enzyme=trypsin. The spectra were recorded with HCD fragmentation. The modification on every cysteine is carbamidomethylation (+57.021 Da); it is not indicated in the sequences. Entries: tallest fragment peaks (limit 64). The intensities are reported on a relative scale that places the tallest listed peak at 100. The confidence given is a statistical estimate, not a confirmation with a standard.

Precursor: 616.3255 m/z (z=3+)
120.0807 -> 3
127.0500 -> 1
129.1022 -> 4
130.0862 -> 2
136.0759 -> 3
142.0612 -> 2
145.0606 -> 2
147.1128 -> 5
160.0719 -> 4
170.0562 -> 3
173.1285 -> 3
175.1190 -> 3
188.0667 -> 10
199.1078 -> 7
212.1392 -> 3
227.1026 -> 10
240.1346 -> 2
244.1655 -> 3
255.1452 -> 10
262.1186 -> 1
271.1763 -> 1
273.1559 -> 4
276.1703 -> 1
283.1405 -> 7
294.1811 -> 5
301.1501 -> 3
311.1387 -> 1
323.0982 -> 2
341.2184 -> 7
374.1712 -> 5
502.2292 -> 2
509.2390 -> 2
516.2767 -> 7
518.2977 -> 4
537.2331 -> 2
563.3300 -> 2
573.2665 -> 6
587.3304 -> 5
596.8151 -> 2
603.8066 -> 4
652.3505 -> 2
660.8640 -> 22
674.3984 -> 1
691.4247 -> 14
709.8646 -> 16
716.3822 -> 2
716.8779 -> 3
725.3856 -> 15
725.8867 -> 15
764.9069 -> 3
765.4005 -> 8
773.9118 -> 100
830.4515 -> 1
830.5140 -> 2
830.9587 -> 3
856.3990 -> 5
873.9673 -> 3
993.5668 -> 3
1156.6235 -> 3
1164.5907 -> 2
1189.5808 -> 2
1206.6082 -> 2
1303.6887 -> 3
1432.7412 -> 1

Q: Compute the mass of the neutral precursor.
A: 1845.955 Da, where the mass equals 3 times (m/z − 1.00728).

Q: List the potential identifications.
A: [Carbamyl]-GSLPEFYYRPPRPPK - very high, 99%

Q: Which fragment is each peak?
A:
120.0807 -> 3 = imm. F
127.0500 -> 1 = ?
129.1022 -> 4 = y1-H2O
130.0862 -> 2 = y1-NH3
136.0759 -> 3 = imm. Y
142.0612 -> 2 = ?
145.0606 -> 2 = ?
147.1128 -> 5 = y1
160.0719 -> 4 = a2
170.0562 -> 3 = b2-H2O
173.1285 -> 3 = ?
175.1190 -> 3 = ?
188.0667 -> 10 = b2
199.1078 -> 7 = internal PE-CO
212.1392 -> 3 = ?
227.1026 -> 10 = internal PE
240.1346 -> 2 = ?
244.1655 -> 3 = y2
255.1452 -> 10 = ?
262.1186 -> 1 = ?
271.1763 -> 1 = ?
273.1559 -> 4 = a3
276.1703 -> 1 = ?
283.1405 -> 7 = b3-H2O
294.1811 -> 5 = ?
301.1501 -> 3 = b3
311.1387 -> 1 = internal FY
323.0982 -> 2 = ?
341.2184 -> 7 = y3
374.1712 -> 5 = internal PEF
502.2292 -> 2 = ?
509.2390 -> 2 = b5-H2O
516.2767 -> 7 = y12(3+)
518.2977 -> 4 = ?
537.2331 -> 2 = internal PEFY
563.3300 -> 2 = ?
573.2665 -> 6 = ?
587.3304 -> 5 = y9(2+)
596.8151 -> 2 = ?
603.8066 -> 4 = ?
652.3505 -> 2 = y10-NH3(2+)
660.8640 -> 22 = y10(2+)
674.3984 -> 1 = y6-NH3
691.4247 -> 14 = y6
709.8646 -> 16 = ?
716.3822 -> 2 = y11-H2O(2+)
716.8779 -> 3 = y11-NH3(2+)
725.3856 -> 15 = y11(2+)
725.8867 -> 15 = y11(2+)+i
764.9069 -> 3 = y12-H2O(2+)
765.4005 -> 8 = y12-NH3(2+)
773.9118 -> 100 = y12(2+)
830.4515 -> 1 = y13(2+)
830.5140 -> 2 = ?
830.9587 -> 3 = ?
856.3990 -> 5 = internal PEFYYR
873.9673 -> 3 = y14(2+)
993.5668 -> 3 = y8-NH3
1156.6235 -> 3 = y9-NH3
1164.5907 -> 2 = ?
1189.5808 -> 2 = ?
1206.6082 -> 2 = ?
1303.6887 -> 3 = y10-NH3
1432.7412 -> 1 = y11-NH3